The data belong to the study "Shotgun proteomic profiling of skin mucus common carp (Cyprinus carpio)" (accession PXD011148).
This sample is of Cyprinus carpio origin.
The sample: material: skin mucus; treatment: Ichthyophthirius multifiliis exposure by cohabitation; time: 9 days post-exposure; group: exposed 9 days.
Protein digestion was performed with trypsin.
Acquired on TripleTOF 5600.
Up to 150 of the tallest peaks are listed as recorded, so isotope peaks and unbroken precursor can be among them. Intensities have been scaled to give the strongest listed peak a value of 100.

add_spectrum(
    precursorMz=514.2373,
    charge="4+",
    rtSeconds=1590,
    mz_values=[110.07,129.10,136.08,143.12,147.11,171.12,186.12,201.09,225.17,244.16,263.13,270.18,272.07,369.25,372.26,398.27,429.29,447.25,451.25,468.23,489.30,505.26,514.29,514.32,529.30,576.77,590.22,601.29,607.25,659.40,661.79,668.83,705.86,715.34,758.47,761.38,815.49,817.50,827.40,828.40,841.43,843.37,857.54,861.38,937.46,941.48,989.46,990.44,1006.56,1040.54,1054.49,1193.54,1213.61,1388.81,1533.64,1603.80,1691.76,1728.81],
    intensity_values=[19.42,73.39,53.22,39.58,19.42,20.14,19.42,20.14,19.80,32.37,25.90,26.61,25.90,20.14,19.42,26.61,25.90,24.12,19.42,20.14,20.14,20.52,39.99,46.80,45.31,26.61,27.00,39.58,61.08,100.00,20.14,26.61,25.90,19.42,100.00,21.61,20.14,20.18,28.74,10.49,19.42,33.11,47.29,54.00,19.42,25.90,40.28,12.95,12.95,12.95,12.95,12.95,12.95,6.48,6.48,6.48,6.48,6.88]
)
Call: GKEC[Carbamidomethyl]DQALYKEMYYQK, 0.99
Precursor error: -4.1 ppm
Cleavages seen: 9 of 15
Observed mass: 2052.920 Da
Fragment annotation: 129.10 is y1-H2O+, 136.08 is Imm-Y, 147.11 is y1+, 186.12 is b2+, 576.77 is y8++, 590.22 is b5+, 601.29 is y4+, 661.79 is b11++, 668.83 is y10++, 843.37 is y6-H2O+, 861.38 is y6+, 989.46 is y7+, 990.44 is y15-NH3++, 1193.54 is b10+